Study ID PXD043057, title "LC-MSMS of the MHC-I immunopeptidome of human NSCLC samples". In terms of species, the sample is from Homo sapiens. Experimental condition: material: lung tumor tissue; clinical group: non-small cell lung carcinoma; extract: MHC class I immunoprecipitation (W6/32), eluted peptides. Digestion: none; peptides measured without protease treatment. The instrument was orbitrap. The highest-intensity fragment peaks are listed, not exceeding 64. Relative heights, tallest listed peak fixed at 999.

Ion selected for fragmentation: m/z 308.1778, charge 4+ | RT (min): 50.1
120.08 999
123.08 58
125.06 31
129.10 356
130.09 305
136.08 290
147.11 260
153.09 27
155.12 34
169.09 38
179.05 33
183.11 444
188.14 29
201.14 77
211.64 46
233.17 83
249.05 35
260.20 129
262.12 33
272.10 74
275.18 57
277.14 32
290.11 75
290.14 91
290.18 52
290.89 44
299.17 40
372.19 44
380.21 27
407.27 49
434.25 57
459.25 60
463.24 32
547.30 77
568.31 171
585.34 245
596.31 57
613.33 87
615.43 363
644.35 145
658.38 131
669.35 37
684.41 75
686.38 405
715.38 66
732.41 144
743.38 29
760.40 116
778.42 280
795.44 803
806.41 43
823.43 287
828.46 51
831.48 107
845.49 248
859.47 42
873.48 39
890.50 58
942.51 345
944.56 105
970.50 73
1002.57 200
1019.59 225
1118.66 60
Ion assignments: {"y1+": 147.11, "y2+": 260.20, "y3+": 407.27, "y7+": 1019.59, "y8+": 1118.66, "b5+": 686.38, "b6+": 823.43, "b7+": 970.50, "y1-H2O+": 129.10, "y1-NH3+": 130.09, "y7-NH3+": 1002.57, "b5-NH3+": 669.35, "b6-NH3+": 806.41, "a2+": 183.11, "a5+": 658.38, "a6+": 795.44, "a7+": 942.51, "internal-YRRH": 613.33, "immonium F": 120.08, "immonium Y": 136.08}
Rank 1: [Gln->pyro-Glu]-QVYRRHFLK (very high, 99%)
Molecular formula: C58H88N18O12
Theoretical neutral mass: 1228.6829 Da
Mass error: -0.7 ppm
Bonds covered: 6 of 8
Neutral mass: 1228.682 Da